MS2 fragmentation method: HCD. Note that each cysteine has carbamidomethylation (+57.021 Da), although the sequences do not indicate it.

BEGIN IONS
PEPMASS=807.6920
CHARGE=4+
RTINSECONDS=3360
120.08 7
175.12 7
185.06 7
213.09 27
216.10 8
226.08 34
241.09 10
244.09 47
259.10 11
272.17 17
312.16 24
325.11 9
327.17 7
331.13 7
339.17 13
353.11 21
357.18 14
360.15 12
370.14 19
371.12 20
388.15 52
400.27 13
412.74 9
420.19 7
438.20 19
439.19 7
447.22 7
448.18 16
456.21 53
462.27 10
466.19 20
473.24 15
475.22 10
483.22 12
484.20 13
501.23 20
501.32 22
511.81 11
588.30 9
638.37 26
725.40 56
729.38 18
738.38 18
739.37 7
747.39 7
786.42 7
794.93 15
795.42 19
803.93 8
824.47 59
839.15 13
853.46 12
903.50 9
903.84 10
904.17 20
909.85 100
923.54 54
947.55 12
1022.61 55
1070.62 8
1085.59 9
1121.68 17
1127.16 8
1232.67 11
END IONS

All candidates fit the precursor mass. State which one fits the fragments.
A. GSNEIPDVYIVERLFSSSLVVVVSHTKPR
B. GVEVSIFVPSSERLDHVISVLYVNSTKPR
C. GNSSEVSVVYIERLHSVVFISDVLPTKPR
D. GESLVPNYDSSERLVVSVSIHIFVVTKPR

Select A (GSNEIPDVYIVERLFSSSLVVVVSHTKPR).

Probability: 99%
Assigned peaks:
m/z 120.08: imm F
m/z 175.12: y1
m/z 213.09: PD internal
m/z 216.10: NE-28 internal
m/z 226.08: NE-18 internal
m/z 241.09: b3-18
m/z 244.09: NE internal
m/z 259.10: b3
m/z 272.17: y2
m/z 312.16: PDV internal
m/z 331.13: SNE internal
m/z 339.17: NEI-18 internal
m/z 357.18: NEI internal
m/z 360.15: a4
m/z 370.14: b4-18
m/z 371.12: b4-17
m/z 388.15: b4
m/z 400.27: y3
m/z 412.74: y7^2
m/z 462.27: y8^2
m/z 473.24: a5
m/z 475.22: PDVY internal
m/z 483.22: b5-18
m/z 484.20: b5-17
m/z 501.23: b5
m/z 501.32: y4
m/z 511.81: y9^2
m/z 588.30: PDVYI internal
m/z 638.37: y5
m/z 725.40: y6
m/z 824.47: y7
m/z 839.15: y22^3
m/z 909.85: y24^3
m/z 923.54: y8
m/z 1022.61: y9
m/z 1070.62: y19^2
m/z 1121.68: y10
m/z 1127.16: y20^2